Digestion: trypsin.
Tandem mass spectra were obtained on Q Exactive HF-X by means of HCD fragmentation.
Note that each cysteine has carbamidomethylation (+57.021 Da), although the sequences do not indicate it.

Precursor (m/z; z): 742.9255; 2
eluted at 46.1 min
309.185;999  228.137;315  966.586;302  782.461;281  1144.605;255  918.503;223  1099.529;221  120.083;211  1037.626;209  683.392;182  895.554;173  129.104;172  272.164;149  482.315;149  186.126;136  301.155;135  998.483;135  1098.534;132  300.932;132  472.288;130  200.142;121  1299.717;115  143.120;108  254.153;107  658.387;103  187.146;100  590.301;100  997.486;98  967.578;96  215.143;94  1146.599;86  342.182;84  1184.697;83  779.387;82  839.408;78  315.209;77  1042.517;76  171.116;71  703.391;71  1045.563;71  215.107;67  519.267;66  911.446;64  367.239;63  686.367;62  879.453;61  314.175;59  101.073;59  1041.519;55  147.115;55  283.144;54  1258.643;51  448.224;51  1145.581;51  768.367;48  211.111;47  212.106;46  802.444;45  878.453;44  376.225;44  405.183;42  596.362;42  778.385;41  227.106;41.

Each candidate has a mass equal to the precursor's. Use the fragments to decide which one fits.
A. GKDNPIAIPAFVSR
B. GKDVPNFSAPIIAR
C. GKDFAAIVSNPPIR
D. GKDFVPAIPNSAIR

C, namely GKDFAAIVSNPPIR.

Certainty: 0.99
Identified fragments: {"120.083": "imm. F", "186.126": "b2", "283.144": "b3-H2O", "301.155": "b3", "405.183": "int(DFAA)", "448.224": "b4", "482.315": "y4", "519.267": "b5", "590.301": "b6", "596.362": "y5", "683.392": "y6", "686.367": "b7-NH3", "703.391": "b7", "782.461": "y7", "895.554": "y8", "966.586": "y9", "1037.626": "y10", "1184.697": "y11", "1299.717": "y12"}